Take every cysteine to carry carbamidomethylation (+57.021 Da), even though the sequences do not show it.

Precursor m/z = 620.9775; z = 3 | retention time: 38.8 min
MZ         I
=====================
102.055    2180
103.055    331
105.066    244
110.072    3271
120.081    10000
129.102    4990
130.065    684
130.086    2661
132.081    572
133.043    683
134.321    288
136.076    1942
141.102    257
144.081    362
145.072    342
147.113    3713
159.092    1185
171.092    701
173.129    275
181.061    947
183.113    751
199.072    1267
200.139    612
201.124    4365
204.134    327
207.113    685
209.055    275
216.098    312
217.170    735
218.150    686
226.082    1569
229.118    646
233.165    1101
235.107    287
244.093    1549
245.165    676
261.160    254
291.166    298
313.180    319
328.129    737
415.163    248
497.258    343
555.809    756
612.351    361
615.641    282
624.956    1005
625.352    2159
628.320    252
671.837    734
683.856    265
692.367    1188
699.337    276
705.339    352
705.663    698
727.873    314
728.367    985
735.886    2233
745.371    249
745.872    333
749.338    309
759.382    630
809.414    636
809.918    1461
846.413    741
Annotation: 102.06 a1, 110.07 immonium H, 120.08 immonium F, 129.10 y1-H2O, 130.09 y1-NH3, 133.04 immonium C(cam), 147.11 y1, 200.14 y2-H2O, 201.12 y2-NH3, 207.11 internal FS-CO, 216.10 a2, 218.15 y2, 226.08 b2-H2O, 229.12 internal LD, 235.11 internal FS, 244.09 b2, 313.18 y5++, 555.81 y9++, 612.35 y10++, 625.35 y5, 683.86 y11-NH3++, 692.37 y11++, 735.89 y12++, 809.41 y13++
Proposed sequence: ENFSCLTRLDHNRAK, 99%
Monoisotopic mass: 1859.9061 Da; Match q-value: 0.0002; Protein: Malate dehydrogenase, cytoplasmic (Mdh1, P14152); Order not shown by the fragments: E1-N2, T7-D10, H11-R13

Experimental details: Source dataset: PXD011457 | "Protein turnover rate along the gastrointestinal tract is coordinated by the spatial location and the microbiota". The biological material was derived from Mus musculus. Conditions of this sample: fraction: SAX fraction pH 3. The digestion used trypsin. These are HCD spectra.